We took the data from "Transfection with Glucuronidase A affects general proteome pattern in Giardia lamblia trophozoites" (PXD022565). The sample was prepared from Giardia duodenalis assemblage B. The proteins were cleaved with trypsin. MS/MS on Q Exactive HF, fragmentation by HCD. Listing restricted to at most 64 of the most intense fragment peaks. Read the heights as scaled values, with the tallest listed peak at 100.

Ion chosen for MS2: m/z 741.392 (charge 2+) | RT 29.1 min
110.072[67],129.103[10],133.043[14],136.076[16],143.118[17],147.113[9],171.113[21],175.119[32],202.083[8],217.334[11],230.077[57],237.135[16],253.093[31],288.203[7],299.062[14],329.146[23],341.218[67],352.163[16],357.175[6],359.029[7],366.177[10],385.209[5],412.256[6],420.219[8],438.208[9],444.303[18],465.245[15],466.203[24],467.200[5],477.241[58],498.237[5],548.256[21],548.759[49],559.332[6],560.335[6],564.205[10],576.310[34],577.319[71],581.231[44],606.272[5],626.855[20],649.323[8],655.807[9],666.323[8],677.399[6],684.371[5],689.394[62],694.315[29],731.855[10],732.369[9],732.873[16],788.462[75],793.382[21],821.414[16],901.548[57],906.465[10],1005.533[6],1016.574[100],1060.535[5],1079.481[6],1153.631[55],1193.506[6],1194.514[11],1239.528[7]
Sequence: NDVHDIVLVGGSTR
Conf.: 0.99
Formula: C62H104N20O22
Monoisotopic mass: 1480.7634 Da
Share of listed intensity explained: 70%
Backbone bonds with an ion: 11 of 13
Neutral mass: 1480.769 Da
Residues the ladder does not order: G11-T13
Annotated peaks: 175.119: y1 | 420.219: y4 | 477.241: y5 | 576.310: y6 | 689.394: y7 | 788.462: y8 | 901.548: y9 | 1016.574: y10 | 1153.631: y11 | 577.319: y11++ | 626.855: y12++ | 684.371: y13++ | 230.077: b2 | 329.146: b3 | 466.203: b4 | 581.231: b5 | 694.315: b6 | 793.382: b7 | 906.465: b8 | 1005.533: b9 | 564.205: b5-NH3 | 202.083: a2 | 438.208: a4 | 666.323: a6 | 732.873: p-NH3++ | 237.135: int(VH) | 253.093: int(HD) | 352.163: int(DVH) | 366.177: int(HDI) | 465.245: int(VHDI) | 110.072: immonium H